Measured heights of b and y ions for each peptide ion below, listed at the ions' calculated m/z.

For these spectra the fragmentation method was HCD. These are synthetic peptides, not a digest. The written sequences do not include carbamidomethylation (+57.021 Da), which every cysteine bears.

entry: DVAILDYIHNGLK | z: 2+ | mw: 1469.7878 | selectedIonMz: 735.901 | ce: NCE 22
147.113[7%] y1+
215.103[22%] b2+
260.197[2%] y2+
286.140[100%] b3+
317.218[6%] y3+
399.224[69%] b4+
431.261[17%] y4+
480.251[1%] y8++
512.308[21%] b5+
536.793[14%] y9++
568.320[24%] y5+
593.335[40%] y10++
627.335[11%] b6+
628.854[89%] y11++
678.388[15%] y12++
681.404[16%] y6+
790.398[10%] b7+
844.468[30%] y7+
903.482[7%] b8+
959.495[68%] y8+
1040.541[9%] b9+
1072.579[95%] y9+
1154.584[4%] b10+
1185.663[17%] y10+
1211.605[3%] b11+
1256.700[14%] y11+
1324.690[9%] b12+
$$$$

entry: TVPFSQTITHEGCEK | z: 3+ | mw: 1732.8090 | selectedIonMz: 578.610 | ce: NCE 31
147.113[14%] y1+
201.123[42%] b2+
276.155[7%] y2+
380.158[17%] y6++
430.682[10%] y7++
436.186[4%] y3+
493.208[30%] y4+
537.748[10%] y9++
601.777[8%] y10++
622.250[28%] y5+
645.293[97%] y11++
718.827[69%] y12++
759.309[34%] y6+
767.354[100%] y13++
860.357[58%] y7+
973.441[20%] y8+
1074.488[25%] y9+
1202.547[3%] y10+
1289.579[15%] y11+
1436.647[3%] y12+
$$$$

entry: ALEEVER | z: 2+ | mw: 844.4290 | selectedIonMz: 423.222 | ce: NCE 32
175.119[28%] y1+
185.128[28%] b2+
304.162[13%] y2+
314.171[2%] b3+
403.230[25%] y3+
532.273[39%] y4+
661.315[100%] y5+
774.399[5%] y6+
$$$$

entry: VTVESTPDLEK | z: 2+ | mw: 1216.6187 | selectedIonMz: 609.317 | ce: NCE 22
147.113[10%] y1+
201.123[84%] b2+
276.155[11%] y2+
300.192[8%] b3+
389.239[7%] y3+
429.234[31%] b4+
459.724[2%] y8++
504.266[2%] y4+
509.259[70%] y9++
516.266[7%] b5+
559.782[24%] y10++
601.319[55%] y5+
617.314[6%] b6+
702.367[31%] y6+
789.399[92%] y7+
829.394[2%] b8+
918.441[100%] y8+
942.478[3%] b9+
1017.510[99%] y9+
1071.520[3%] b10+
1118.558[14%] y10+
$$$$

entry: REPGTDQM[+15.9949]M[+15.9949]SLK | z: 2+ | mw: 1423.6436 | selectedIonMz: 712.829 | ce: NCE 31
147.113[56%] y1+
260.197[22%] y2+
286.151[100%] b2+
347.229[22%] y3+
466.201[33%] b8++
539.718[11%] b9++
583.234[22%] b10++
656.300[100%] b6+
769.358[22%] y6+
784.358[33%] b7+
931.394[22%] b8+
1139.507[22%] y10+
1165.461[22%] b10+
1278.545[22%] b11+
$$$$

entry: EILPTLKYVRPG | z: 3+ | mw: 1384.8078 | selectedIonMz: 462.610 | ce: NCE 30
173.092[3%] y2+
243.134[3%] b2+
296.166[1%] y5++
329.193[3%] y3+
360.214[5%] y6++
416.756[6%] y7++
428.262[10%] y4+
467.279[15%] y8++
515.806[100%] y9++
572.348[28%] y10++
591.325[25%] y5+
719.420[15%] y6+
832.504[10%] y7+
933.552[6%] y8+
$$$$

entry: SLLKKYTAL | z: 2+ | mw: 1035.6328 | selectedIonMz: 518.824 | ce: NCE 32
132.102[39%] y1+
201.123[100%] b2+
203.139[34%] y2+
304.187[5%] y3+
314.207[10%] b3+
362.224[5%] y6++
417.758[5%] b7++
418.766[60%] y7++
442.302[4%] b4+
453.276[13%] b8++
467.250[4%] y4+
475.308[24%] y8++
570.397[9%] b5+
595.345[44%] y5+
723.440[79%] y6+
733.461[17%] b6+
834.508[16%] b7+
836.524[73%] y7+
905.545[12%] b8+
$$$$

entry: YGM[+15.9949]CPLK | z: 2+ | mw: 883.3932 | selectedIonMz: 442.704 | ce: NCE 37
147.113[35%] y1+
221.092[15%] b2+
260.197[15%] y2+
357.250[100%] y3+
368.127[10%] b3+
517.280[31%] y4+
528.158[5%] b4+
625.211[1%] b5+
664.316[8%] y5+
721.337[39%] y6+
$$$$

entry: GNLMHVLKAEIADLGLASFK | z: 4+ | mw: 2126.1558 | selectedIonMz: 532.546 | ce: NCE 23
147.113[2%] y1+
172.072[3%] b2+
226.629[3%] y4++
283.171[7%] y5++
285.156[2%] b3+
294.181[3%] y2+
311.682[5%] y6++
368.224[7%] y7++
381.213[11%] y3+
452.250[48%] y4+
464.915[6%] b13+++
482.773[2%] b9++
502.610[1%] b14+++
521.617[3%] b15+++
547.295[2%] b10++
553.255[1%] b5+
565.334[15%] y5+
603.837[8%] b11++
615.010[1%] y17+++
622.356[55%] y6+
639.355[16%] b12++
652.324[1%] b6+
652.704[2%] y18+++
696.869[100%] b13++
735.440[5%] y7+
753.411[7%] b14++
765.408[5%] b7+
781.922[35%] b15++
838.464[5%] b16++
850.467[5%] y8+
$$$$

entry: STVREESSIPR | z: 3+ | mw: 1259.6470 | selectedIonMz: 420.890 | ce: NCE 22
189.087[13%] b2+
272.172[21%] y2+
280.164[2%] y5++
351.674[4%] b6++
385.256[5%] y3+
395.190[2%] b7++
472.288[12%] y4+
487.257[13%] y8++
536.791[100%] y9++
559.320[11%] y5+
573.299[2%] b5+
587.315[18%] y10++
702.342[4%] b6+
789.374[2%] b7+
876.406[6%] b8+
$$$$

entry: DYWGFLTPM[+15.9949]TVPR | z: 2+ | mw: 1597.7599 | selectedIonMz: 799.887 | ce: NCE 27
175.119[5%] y1+
272.172[35%] y2+
279.098[15%] b2+
358.692[5%] y6++
465.177[14%] b3+
472.288[6%] y4+
522.198[38%] b4+
660.842[20%] y11++
669.267[21%] b5+
716.376[100%] y6+
782.351[12%] b6+
817.424[84%] y7+
883.398[8%] b7+
930.508[86%] y8+
1077.576[31%] y9+
1134.598[71%] y10+
$$$$

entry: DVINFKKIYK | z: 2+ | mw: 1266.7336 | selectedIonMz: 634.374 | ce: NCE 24
147.113[20%] y1+
215.103[36%] b2+
310.176[30%] y2+
328.187[14%] b3+
423.260[11%] y3+
442.230[9%] b4+
470.784[24%] y7++
479.790[2%] b8++
527.326[100%] y8++
551.355[13%] y4+
561.321[10%] b9++
576.861[36%] y9++
589.298[11%] b5+
679.450[18%] y5+
717.393[2%] b6+
826.519[21%] y6+
845.488[15%] b7+
940.561[54%] y7+
958.572[27%] b8+
1053.646[26%] y8+
1121.635[25%] b9+
$$$$

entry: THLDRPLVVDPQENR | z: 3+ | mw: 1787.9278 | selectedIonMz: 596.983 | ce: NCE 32
175.119[3%] y1+
239.114[50%] b2+
289.162[10%] y2+
312.167[2%] b5++
322.162[20%] y5++
352.198[8%] b3+
360.693[2%] b6++
379.675[2%] y6++
417.235[13%] b7++
418.204[3%] y3+
466.769[17%] b8++
516.303[5%] b9++
546.263[5%] y4+
573.817[21%] b10++
623.326[2%] b5+
643.316[100%] y5+
661.862[10%] y11++
719.376[18%] y12++
720.379[3%] b6+
758.343[12%] y6+
775.918[82%] y13++
833.463[4%] b7+
844.447[2%] y14++
857.411[8%] y7+
932.531[7%] b8+
956.480[2%] y8+
1031.600[2%] b9+
1146.627[6%] b10+
1166.616[3%] y10+
$$$$